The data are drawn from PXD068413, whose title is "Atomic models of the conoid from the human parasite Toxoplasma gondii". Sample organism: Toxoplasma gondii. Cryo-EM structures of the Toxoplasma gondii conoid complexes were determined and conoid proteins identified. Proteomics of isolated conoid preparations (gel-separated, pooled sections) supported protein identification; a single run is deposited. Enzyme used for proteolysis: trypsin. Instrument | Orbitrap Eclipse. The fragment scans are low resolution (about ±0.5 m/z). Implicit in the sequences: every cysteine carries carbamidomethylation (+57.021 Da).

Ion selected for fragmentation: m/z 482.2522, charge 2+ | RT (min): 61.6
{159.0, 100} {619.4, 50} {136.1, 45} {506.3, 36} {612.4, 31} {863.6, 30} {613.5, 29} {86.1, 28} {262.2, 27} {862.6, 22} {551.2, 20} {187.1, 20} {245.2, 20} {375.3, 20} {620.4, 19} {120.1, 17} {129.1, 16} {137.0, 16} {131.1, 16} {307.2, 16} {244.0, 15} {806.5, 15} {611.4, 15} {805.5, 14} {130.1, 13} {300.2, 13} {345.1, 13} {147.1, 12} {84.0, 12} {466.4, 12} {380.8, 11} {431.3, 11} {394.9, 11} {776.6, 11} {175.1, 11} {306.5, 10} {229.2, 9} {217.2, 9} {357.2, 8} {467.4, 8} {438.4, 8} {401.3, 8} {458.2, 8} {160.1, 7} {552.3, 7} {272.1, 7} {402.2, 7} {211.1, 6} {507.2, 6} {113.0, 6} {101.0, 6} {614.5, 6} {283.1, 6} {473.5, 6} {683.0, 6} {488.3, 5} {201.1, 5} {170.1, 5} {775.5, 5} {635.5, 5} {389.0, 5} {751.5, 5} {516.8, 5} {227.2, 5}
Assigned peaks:
147.1 y1
262.2 y2
375.3 y3
506.3 y4
619.4 y5
805.5 y6
862.6 y7
345.1 b3
458.2 b4
129.1 y1-H2O
245.2 y2-NH3
488.3 y4-H2O
131.1 a2
473.5 parent-H2O++
86.1 L/I immonium
507.2 y4 isotope
620.4 y5 isotope
Suggested sequence: TGWLMIDK - 99%
Formula: C44H70N10O12S
Calculated mass: 962.4895 Da
Intensity explained: 33%
Bonds covered: 7 of 7
Organism: Toxoplasma gondii
Measured neutral mass: 962.490 Da
Order not shown by the fragments: none